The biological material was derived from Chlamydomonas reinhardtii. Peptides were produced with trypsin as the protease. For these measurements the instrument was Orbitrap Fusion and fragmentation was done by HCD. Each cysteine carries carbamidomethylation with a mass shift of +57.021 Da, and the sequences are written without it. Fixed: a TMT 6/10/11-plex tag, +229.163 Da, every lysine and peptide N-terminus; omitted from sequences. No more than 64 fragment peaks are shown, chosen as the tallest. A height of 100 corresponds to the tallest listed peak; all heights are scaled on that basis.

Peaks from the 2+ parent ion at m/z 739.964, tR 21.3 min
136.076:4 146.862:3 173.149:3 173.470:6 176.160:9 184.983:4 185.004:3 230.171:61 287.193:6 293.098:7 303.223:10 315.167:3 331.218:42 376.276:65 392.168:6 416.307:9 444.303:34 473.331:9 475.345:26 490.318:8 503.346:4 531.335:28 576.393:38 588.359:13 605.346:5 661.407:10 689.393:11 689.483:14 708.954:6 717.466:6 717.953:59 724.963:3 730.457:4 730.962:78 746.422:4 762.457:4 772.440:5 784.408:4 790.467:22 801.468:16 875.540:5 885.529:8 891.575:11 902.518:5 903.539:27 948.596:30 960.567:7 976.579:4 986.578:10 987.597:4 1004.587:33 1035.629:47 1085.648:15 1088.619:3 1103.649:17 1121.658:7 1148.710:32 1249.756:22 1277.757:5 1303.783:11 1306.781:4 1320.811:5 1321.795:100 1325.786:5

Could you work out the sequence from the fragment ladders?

Precursor neutral mass is 1477.913 Da (m/z 739.964, charge state 2+).

y ladder (C-terminus first), start = water + proton (19.018):
y1 376.276: +357.258 = K(+229.16)
y2 475.345: +99.069 = V
y3 576.393: +101.048 = T
y4 689.483: +113.090 = L/I
y6 891.575: +202.092 = a gap that fits A + M, or T + T (order open)
y7 948.596: +57.021 = G
y8 1035.629: +87.033 = S
y9 1148.710: +113.081 = L/I
From the final y ion to the whole peptide (MH+): 330.21 = T with the terminal +229.16

b series read N-terminus first; origin at a proton (1.007):
b1 331.218: +330.211 = T with the terminal +229.16
b2 444.303: +113.085 = L/I
b3 531.335: +87.032 = S
b4 588.359: +57.024 = G
b? 903.539: +315.180 = an unresolved gap
b? 1004.587: +101.048 = T
b? 1103.649: +99.062 = V
MH+ less water exceeds the last b ion by 357.26, corresponding to K(+229.16)

Together the steps give TLSG<gap 202.092>LTVK, with each open stretch written as its mass. L is written for L/I.

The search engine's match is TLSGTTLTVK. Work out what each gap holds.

202.092 = TT (calculated 202.095)
Total: 1477.912 Da calculated, 1477.913 Da from the precursor.

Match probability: 99%
Peak identities:
ion	m/z
precursor-H2O++	730.96
y1+	376.28
intact tag	230.17
y8+	1035.63
b1+	331.22
y3+	576.39
b2+	444.30
b8+	1004.59
y9+	1148.71
y7+	948.60
b3+	531.34
b7+	903.54
y2+	475.35
b9+	1103.65
b9-H2O+	1085.65
y4+	689.48
b4+	588.36
y6+	891.58
a1+	303.22
b8-H2O+	986.58
a2+	416.31
b7-H2O+	885.53
b6-H2O+	772.44
a7+	875.54
a3+	503.35